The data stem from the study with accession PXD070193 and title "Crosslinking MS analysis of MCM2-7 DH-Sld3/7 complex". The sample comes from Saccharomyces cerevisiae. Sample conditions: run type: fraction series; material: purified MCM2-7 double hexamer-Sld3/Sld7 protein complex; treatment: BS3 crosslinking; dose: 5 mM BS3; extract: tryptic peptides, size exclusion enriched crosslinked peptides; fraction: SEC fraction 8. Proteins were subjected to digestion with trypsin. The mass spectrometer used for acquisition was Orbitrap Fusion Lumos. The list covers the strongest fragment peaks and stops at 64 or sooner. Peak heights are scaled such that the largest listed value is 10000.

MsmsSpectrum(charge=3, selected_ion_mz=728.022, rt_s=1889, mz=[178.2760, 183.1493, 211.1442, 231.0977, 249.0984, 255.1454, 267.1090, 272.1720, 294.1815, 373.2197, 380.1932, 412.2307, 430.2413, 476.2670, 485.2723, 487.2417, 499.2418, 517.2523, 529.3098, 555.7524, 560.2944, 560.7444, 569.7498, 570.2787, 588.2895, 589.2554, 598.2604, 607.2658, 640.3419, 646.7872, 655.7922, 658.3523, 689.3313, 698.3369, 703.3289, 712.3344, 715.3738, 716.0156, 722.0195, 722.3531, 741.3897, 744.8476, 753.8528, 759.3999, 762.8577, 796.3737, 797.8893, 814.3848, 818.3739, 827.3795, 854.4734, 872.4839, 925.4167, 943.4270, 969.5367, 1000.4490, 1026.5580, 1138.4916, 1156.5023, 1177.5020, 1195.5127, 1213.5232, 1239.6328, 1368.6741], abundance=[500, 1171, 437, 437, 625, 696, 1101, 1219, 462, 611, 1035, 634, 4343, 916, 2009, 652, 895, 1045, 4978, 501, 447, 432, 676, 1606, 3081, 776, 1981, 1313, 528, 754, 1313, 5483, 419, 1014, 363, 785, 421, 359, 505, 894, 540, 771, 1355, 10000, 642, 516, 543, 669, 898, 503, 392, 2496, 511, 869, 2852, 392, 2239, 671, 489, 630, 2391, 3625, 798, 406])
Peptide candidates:
* EHLHAPEEGS[Dehydrated]SGPLTEVGTPR [low]
* EHLHAPEEGSS[Dehydrated]GPLTEVGTPR [low]
The doubt is over which residue is modified.
Source protein: DNA replication licensing factor MCM3 (MCM3, P24279) | Precursor neutral mass: 2181.044 Da
Explained peaks for the leading candidate:
183.1493	internal-PL-CO
211.1442	internal-PL
231.0977	internal-TE
249.0984	b2-H2O
255.1454	y2-NH3
267.1090	b2
272.1720	y2
373.2197	y3
380.1932	b3
412.2307	y4-H2O
430.2413	y4
476.2670	y9-H2O 2+
485.2723	y9 2+
499.2418	b4-H2O
517.2523	b4
529.3098	y5
560.2944	a5
569.7498	b11-H2O 2+
570.2787	b5-H2O
588.2895	b5
598.2604	b12-H2O 2+
607.2658	b12 2+
640.3419	y6-H2O
646.7872	b13-H2O 2+
655.7922	b13 2+
658.3523	y6
703.3289	b14-H2O 2+
712.3344	b14 2+
722.0195	p-H2O 3+
722.3531	p-NH3 3+
741.3897	y7-H2O
753.8528	b15-H2O 2+
759.3999	y7
762.8577	b15 2+
796.3737	b7-H2O
797.8893	y16 2+
814.3848	b7
818.3739	b16-H2O 2+
827.3795	b16 2+
854.4734	y8-H2O
872.4839	y8
925.4167	b8-H2O
943.4270	b8
969.5367	y9
1000.4490	b9
1026.5580	y10
1138.4916	b11-H2O
1156.5023	b11
1195.5127	b12-H2O
1213.5232	b12
1239.6328	y13
1368.6741	y14